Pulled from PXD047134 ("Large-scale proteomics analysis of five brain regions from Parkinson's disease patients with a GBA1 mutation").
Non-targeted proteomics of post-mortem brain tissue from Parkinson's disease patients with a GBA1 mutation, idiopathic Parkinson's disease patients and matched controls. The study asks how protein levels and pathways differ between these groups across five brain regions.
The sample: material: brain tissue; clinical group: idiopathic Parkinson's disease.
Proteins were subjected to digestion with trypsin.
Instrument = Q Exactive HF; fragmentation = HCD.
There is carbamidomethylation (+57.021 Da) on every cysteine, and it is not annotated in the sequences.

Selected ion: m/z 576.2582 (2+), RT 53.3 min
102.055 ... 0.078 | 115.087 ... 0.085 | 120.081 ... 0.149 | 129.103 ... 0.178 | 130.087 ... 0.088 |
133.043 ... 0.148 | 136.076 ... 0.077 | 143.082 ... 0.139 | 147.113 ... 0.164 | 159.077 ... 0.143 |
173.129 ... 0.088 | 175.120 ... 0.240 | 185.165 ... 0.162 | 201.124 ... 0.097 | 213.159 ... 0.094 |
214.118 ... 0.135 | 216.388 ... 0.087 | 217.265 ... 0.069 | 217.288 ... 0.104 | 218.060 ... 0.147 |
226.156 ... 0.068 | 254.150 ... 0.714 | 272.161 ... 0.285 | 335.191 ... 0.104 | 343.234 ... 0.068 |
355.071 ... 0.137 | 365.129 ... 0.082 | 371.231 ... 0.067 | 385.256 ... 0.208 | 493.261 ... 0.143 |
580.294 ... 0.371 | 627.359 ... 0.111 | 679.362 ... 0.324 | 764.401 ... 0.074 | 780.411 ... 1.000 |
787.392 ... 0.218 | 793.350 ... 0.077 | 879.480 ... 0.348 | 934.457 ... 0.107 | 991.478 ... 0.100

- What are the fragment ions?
  y1 +R	175.120
y3 +PI	385.256
y5 +NQ	627.359
y6 +C	787.392
y7 +F	934.457
y8 +G	991.478
b2 +CG	218.060
b3 +F	365.129
a1	133.043
immonium F	120.081

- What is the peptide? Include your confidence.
  CGFCNQPIR
Est. probability: 99%